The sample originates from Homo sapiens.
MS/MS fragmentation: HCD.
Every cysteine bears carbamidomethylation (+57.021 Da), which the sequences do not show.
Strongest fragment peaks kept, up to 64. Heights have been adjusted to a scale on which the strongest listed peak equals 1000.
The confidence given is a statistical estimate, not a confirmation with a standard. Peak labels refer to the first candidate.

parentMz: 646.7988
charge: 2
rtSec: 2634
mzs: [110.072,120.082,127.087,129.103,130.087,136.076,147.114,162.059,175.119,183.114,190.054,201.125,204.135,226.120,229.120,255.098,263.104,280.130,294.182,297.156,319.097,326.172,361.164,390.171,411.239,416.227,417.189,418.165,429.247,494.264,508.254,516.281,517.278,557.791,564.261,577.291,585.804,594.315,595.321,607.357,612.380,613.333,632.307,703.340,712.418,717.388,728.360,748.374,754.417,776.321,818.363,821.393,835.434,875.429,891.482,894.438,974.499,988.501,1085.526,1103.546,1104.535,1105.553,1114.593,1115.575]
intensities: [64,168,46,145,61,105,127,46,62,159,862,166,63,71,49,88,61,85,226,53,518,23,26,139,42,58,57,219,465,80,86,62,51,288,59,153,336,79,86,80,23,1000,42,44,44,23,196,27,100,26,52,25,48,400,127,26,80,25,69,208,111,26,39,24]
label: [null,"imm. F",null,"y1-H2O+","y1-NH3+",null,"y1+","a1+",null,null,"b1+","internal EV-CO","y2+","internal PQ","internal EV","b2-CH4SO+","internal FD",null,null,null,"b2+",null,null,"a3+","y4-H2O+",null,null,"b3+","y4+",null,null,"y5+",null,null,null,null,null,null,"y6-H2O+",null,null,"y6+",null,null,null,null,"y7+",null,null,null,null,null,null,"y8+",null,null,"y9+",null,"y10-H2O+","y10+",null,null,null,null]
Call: (ac)-M(ox)EVFDPSPQGK (secure, 99%)
Modified residues: acetylation on the N-terminus and oxidation on M1; Formula: C56H85N13O20S; Calculated mass: 1291.5755 Da; Precursor mass error: +5.9 ppm; Taxon: Homo sapiens